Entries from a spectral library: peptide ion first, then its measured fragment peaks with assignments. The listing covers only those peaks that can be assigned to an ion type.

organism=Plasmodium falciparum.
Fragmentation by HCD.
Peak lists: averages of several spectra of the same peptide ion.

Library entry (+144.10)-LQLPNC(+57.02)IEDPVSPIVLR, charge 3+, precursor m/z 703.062
133.043|9 imm. C(cam)
145.109|15 whole tag
169.134|16 int(PV-CO)
175.119|15 y1
197.129|12 int(PV)
212.104|17 int(PN)
284.161|8 int(PVS)
288.205|8 y2
372.134|7 int(PNC(+57.02))
386.253|31 b2
471.343|11 a3
499.338|80 b3
597.409|27 y5
684.442|43 y6
710.433|19 b5
783.511|13 y7
804.929|9 y14^2
870.466|18 b6
880.564|100 y8
995.591|18 y9
1124.634|21 y10
ID confidence: 99%

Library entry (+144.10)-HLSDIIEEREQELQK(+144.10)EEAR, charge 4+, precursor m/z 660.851
110.071|51 imm. H
145.109|19 whole tag
175.119|27 y1
246.156|55 y2
375.199|16 y3
509.294|43 y7^2
520.613|19 y11^3
563.628|86 y12^3
597.312|100 b4
656.597|17 precursor-NH3^4
656.847|16 precursor-NH3^4 iso1
657.098|17 precursor-NH3^4 iso2
682.031|75 y15^3
710.396|26 b5
749.384|22 y17^3
787.079|49 y18^3
799.083|48 b17^3
812.408|17 b12^2
844.938|16 y12^2
ID confidence: 99%

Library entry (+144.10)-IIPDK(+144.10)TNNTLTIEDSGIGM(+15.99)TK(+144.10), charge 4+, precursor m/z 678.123
145.108|14 whole tag
187.144|10 int(TL-CO)
215.140|11 int(TL)
258.194|24 b1
289.659|13 y4-H2O^2
291.216|36 y1
371.278|35 b2
374.253|10 y2-H2O
392.264|45 y2
475.301|14 y3-CH4SO
532.323|79 y4-CH4SO
539.299|19 y3
578.310|8 y4-H2O
583.360|10 b4
592.849|17 b8^2
596.321|100 y4
634.368|17 b9-H2O^2
643.373|43 b9^2
690.909|11 b10-H2O^2
699.915|39 b10^2
702.430|10 y6-CH4SO
709.406|9 y5
741.434|82 b11-H2O^2
750.439|52 b11^2
766.427|11 y6
797.976|16 b12-H2O^2
871.505|13 b13^2
929.017|14 b14^2
992.037|12 b16-H2O^2
ID confidence: 99%